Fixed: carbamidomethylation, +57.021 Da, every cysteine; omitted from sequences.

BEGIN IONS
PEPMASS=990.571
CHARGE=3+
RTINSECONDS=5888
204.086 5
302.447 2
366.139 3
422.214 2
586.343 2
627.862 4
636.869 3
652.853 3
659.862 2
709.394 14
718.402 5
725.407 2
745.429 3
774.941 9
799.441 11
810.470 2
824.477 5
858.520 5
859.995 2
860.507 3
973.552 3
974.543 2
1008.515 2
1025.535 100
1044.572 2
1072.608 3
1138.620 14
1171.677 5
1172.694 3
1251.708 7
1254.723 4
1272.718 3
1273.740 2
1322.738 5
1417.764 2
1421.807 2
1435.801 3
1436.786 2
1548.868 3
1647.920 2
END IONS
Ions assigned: y7 799.44, y9 1025.54, y10 1138.62, y11 1251.71, y12 1322.74, y13 1421.81, b4 422.21, b7 745.43, b8 858.52, b9 973.55, b10 1072.61, b11 1171.68, b11^2 586.34, b12 1272.72, b12^2 636.87, b13 1435.80, b13^2 718.40, b14 1548.87, b14^2 774.94, b15 1647.92, b15^2 824.48, b16^2 860.00, y9-NH3 1008.52, b12-H2O 1254.72, b12-H2O^2 627.86, b13-H2O 1417.76, b13-H2O^2 709.39
Proposed peptide: VHANPLLIDVVTYLVALIPEPSAQQLR (0.99)
Chemical formula: C137H225N35O38; Explained intensity: 87%; Source protein: Apolipoprotein B-100 (APOB, P04114); Position in protein: 401-427; Species: Homo sapiens

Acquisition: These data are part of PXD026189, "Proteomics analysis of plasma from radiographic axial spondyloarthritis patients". In terms of species, the sample is from Homo sapiens. Experimental condition: material: depleted plasma; treatment: adalimumab; clinical group: axial spondyloarthritis, non-responder. Proteins were cut into peptides with trypsin. Analysis was carried out on Q Exactive HF.